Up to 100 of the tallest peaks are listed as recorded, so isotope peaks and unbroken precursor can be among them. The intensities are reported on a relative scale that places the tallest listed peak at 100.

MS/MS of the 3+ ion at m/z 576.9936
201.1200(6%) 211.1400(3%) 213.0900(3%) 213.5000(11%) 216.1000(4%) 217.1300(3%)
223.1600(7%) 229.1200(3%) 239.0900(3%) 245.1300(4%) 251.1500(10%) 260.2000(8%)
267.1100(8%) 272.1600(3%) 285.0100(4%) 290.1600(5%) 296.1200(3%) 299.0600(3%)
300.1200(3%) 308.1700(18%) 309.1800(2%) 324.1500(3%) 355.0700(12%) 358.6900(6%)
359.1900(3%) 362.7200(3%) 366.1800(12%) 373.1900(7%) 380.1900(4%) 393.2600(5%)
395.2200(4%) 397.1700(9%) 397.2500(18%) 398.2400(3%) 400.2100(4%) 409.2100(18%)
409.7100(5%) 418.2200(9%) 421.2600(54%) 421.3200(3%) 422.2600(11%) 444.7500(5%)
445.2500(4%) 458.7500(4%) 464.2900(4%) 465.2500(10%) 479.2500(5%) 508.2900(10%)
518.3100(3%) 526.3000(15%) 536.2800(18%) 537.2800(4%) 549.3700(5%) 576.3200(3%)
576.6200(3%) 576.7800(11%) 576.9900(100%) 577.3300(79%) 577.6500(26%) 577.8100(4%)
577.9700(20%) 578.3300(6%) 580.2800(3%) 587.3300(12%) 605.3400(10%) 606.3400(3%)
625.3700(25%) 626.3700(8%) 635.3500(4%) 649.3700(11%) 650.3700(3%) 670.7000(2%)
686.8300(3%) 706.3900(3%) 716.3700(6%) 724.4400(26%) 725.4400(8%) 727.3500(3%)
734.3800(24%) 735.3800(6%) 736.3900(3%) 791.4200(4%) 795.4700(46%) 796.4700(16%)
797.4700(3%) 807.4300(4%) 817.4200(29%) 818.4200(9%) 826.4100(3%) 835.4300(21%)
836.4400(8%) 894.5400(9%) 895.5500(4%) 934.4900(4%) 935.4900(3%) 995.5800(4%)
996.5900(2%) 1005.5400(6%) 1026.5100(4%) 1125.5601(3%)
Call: HGLLPSETVAVVEHIK - 0.99
Modified residues: none
Elemental formula: C78H129N21O23
Calculated monoisotopic mass: 1727.9570 Da
Share of listed intensity explained: 73%
Cleavages seen: 12 of 15
Neutral mass: 1727.959 Da
Ions assigned: 260.2000 is y2 +IK, 397.2500 is y3 +H, 526.3000 is y4 +E, 625.3700 is y5 +V, 724.4400 is y6 +V, 362.7200 is y6^2, 795.4700 is y7 +A, 398.2400 is y7^2, 894.5400 is y8 +V, 995.5800 is y9 +T, 308.1700 is b3 +HGL, 421.2600 is b4 +L, 518.3100 is b5 +P, 605.3400 is b6 +S, 734.3800 is b7 +E, 835.4300 is b8 +T, 418.2200 is b8^2, 934.4900 is b9 +V, 1005.5400 is b10 +A, 508.2900 is y4-18, 290.1600 is b3-18, 587.3300 is b6-18, 716.3700 is b7-18, 358.6900 is b7-18^2, 817.4200 is b8-18, 409.2100 is b8-18^2, 458.7500 is b9-18^2, 393.2600 is a4, 706.3900 is a7, 807.4300 is a8, 576.9900 is precursor^3, 229.1200 is int. VE, 251.1500 is int. HI, 267.1100 is int. EH, 272.1600 is int. TVA, 366.1800 is int. VEH, 380.1900 is int. EHI, 359.1900 is b7-18^2+i, 409.7100 is b8-18^2+i, 422.2600 is b4+i, 577.3300 is precursor^3+i, 606.3400 is b6+i, 626.3700 is y5+i, 725.4400 is y6+i, 735.3800 is b7+i, 736.3900 is b7+2i, 796.4700 is y7+i, 797.4700 is y7+2i, 818.4200 is b8-18+i, 836.4400 is b8+i, 895.5500 is y8+i, 935.4900 is b9+i, 996.5900 is y9+i

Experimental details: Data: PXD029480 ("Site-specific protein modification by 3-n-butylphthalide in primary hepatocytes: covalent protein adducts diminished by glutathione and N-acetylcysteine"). Taxon: Rattus norvegicus. The protease used was trypsin. The instrument was Q Exactive HF-X.